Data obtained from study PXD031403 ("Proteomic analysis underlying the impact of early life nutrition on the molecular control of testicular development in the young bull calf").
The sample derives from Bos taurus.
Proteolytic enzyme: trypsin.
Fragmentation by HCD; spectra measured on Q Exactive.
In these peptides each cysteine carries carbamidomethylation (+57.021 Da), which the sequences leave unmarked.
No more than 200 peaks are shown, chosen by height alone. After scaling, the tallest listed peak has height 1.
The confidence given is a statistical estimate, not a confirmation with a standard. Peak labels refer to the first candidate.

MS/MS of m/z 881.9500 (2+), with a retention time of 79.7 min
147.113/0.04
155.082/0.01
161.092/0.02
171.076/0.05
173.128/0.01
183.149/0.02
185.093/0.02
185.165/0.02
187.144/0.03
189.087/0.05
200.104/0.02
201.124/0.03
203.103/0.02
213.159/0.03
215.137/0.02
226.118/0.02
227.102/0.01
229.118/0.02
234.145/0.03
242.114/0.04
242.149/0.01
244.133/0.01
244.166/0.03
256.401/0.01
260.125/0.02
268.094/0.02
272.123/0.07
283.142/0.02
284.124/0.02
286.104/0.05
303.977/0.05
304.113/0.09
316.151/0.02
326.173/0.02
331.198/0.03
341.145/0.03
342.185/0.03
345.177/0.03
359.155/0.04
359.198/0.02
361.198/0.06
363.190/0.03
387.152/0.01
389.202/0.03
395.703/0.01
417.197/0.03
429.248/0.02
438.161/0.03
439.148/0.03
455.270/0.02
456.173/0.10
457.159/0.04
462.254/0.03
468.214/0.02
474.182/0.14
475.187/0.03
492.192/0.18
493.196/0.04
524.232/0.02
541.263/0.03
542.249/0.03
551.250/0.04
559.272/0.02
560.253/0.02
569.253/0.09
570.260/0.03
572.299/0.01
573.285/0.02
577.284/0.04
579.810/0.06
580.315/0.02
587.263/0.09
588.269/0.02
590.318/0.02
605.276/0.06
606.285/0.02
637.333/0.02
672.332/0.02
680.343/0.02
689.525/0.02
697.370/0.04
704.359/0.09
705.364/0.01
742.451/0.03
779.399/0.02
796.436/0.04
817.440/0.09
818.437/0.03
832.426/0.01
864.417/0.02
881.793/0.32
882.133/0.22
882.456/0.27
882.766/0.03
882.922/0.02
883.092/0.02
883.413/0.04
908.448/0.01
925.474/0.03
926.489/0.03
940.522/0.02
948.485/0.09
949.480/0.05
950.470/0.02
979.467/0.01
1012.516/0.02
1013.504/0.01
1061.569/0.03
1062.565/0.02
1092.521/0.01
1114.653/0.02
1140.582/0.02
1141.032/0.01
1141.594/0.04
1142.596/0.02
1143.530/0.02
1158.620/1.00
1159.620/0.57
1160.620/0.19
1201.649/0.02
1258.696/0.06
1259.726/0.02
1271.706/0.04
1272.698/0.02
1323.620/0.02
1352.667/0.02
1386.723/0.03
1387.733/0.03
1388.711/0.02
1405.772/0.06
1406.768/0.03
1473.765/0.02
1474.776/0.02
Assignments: 147.113 = y1 +K, 234.145 = y2 +S, 363.190 = y3 +E, 462.254 = y4 +V, 590.318 = y5 +Q, 704.359 = y6 +N, 817.440 = y7 +L, 948.485 = y8 +M, 1061.569 = y9 +L, 1158.620 = y10 +P, 579.810 = y10^2, 1271.706 = y11 +I, 1386.723 = y12 +D, 1473.765 = y13 +S, 189.087 = b2 +ST, 492.192 = b5 +TSD, 605.276 = b6 +I, 345.177 = y3-H2O, 572.299 = y5-H2O, 573.285 = y5-NH3, 1141.594 = y10-NH3, 779.399 = y14-NH3^2, 171.076 = b2-H2O, 272.123 = b3-H2O, 359.155 = b4-H2O, 474.182 = b5-H2O, 587.263 = b6-H2O, 161.092 = a2, 577.284 = a6, 185.093 = internal-TT-H2O, 201.124 = internal-DI-CO, 203.103 = internal-TT, 229.118 = internal-DI, 286.104 = internal-TSD-H2O, 304.113 = internal-TSD, 316.151 = internal-SDI, 326.173 = internal-DIP, 342.185 = internal-PLM, 417.197 = internal-TSDI, 455.270 = internal-IPLM, 697.370 = internal-PLMLNQ, 475.187 = b5-H2O+i, 493.196 = b5+i, 580.315 = y10^2+i, 588.269 = b6-H2O+i, 606.285 = b6+i, 705.364 = y6+i, 818.437 = y7+i, 949.480 = y8+i, 1062.565 = y9+i, 1142.596 = y10-NH3+i, 1159.620 = y10+i, 1160.620 = y10+2i, 1387.733 = y12+i, 1474.776 = y13+i
Likeliest peptide: STTSDIPLMLNQVESK, probability 99%
Modified residues: none | Molecular formula: C74H127N19O28S | Share of listed intensity explained: 59% | From protein: Family with sequence similarity 98 member B (FAM98B, A0AAA9T5P2) | Residues: 162-177 | Species: Bos taurus